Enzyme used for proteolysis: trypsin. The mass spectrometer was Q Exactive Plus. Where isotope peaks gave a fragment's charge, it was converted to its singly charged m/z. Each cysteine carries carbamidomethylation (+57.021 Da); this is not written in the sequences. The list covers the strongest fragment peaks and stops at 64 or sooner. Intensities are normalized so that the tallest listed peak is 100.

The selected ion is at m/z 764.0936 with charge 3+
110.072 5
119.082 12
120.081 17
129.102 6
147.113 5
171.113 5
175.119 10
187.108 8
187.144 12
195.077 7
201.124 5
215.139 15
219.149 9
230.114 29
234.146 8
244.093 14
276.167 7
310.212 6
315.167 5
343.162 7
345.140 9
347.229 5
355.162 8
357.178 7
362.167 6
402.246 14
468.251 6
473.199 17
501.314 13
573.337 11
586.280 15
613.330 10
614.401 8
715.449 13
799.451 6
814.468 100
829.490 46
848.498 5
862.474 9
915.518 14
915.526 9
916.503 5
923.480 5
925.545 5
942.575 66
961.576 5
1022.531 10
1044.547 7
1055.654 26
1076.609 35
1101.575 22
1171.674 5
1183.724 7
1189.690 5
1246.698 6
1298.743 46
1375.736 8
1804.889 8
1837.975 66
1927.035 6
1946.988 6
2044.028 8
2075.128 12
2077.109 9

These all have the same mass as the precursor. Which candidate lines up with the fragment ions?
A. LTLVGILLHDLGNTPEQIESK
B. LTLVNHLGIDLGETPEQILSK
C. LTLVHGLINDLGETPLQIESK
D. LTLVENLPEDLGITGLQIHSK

The answer is B, LTLVNHLGIDLGETPEQILSK. Matched b and y ion counts: 3 for A, 14 for B, 12 for C and 3 for D.

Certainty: secure
Ion assignments:
* 110.072 = immonium H
* 129.102 = y1-H2O
* 147.113 = y1
* 187.144 = a2
* 215.139 = b2
* 234.146 = y2
* 310.212 = b3-H2O
* 347.229 = y3
* 355.162 = int. PEQ
* 814.468 = y7
* 848.498 = b8
* 915.518 = y8
* 923.480 = y17-H2O²⁺
* 961.576 = b9
* 1044.547 = y9
* 1076.609 = b10
* 1101.575 = y10
* 1171.674 = b11-H2O
* 1189.690 = b11
* 1246.698 = b12
* 1375.736 = b13
* 1927.035 = b18-NH3